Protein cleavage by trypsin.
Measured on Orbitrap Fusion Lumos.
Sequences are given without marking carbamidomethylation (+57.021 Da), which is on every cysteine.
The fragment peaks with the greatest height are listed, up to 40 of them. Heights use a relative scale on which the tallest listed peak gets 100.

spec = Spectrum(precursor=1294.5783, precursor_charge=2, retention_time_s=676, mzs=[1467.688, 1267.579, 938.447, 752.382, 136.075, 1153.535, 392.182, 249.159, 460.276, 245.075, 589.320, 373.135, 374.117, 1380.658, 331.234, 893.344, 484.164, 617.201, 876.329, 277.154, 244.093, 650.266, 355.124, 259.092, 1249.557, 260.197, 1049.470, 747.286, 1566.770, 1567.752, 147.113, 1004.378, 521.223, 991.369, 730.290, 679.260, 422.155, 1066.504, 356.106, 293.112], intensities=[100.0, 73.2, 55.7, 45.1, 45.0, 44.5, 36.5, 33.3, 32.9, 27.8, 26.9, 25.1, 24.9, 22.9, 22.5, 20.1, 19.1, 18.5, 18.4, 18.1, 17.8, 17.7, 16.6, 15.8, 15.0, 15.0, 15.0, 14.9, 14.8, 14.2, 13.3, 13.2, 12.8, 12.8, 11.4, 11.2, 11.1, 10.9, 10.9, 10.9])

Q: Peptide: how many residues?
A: 22 residues in total.

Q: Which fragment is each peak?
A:
ion	m/z
y13	1467.688
y11	1267.579
y8	938.447
y6	752.382
imm Y	136.075
y10	1153.535
b3	392.182
a2	249.159
y4	460.276
internal-DE	245.075
y5	589.320
internal-EEN	373.135
internal-DEE	374.117
y12	1380.658
y3	331.234
b7	893.344
b7-NH3	876.329
b2	277.154
internal-EN	244.093
b5	650.266
internal-EEN-H2O	355.124
internal-EE	259.092
y2	260.197
y9-NH3	1049.470
b6-NH3	747.286
y14	1566.770
y1	147.113
b8-H2O	1004.378
b4	521.223
internal-EYE	422.155
y9	1066.504
internal-DEE-H2O	356.106
internal-EY	293.112

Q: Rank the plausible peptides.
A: YLDEENEEVSINSQGEYEEALK
Assignment confidence: high
Other possibilities: none close

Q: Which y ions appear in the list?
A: y1, y2, y3, y4, y5, y6, y8, y9, y10, y11, y12, y13 and y14.

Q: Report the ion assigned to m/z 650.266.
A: m/z 650.266 is labelled b5, which refers to the first 5 residues (YLDEE), charge 1+.